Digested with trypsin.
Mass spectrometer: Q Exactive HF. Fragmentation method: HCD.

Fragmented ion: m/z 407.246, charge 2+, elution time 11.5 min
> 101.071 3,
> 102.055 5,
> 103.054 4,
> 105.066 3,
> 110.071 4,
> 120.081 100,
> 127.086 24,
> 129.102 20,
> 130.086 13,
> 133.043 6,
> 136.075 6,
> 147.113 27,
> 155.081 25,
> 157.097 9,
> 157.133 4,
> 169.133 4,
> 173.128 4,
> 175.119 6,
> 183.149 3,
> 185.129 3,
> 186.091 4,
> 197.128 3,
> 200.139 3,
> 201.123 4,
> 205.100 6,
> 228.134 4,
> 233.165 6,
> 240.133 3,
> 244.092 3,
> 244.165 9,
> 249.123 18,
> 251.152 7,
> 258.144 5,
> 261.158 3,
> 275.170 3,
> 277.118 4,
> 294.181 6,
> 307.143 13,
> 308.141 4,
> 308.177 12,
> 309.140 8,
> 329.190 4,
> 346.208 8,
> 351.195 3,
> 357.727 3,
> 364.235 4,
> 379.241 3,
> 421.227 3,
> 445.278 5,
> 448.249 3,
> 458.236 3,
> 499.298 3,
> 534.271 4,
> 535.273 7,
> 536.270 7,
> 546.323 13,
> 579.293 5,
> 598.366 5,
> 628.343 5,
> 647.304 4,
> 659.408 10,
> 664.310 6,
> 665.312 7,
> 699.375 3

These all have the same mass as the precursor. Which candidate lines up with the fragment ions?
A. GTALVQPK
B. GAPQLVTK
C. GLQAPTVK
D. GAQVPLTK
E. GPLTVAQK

Chosen: E (GPLTVAQK). Count of matched b and y ions: 2 for A, 1 for B, 1 for C, 1 for D and 7 for E.

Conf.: near certain
Peaks accounted for: y1 = 147.113 | b2 = 155.081 | a2 = 127.086 | y1-H2O = 129.102 | y5 = 546.323 | y1-NH3 = 130.086 | y6 = 659.408 | y3 = 346.208 | y2-NH3 = 258.144 | y4 = 445.278 | imm Q = 101.071 | y2 = 275.170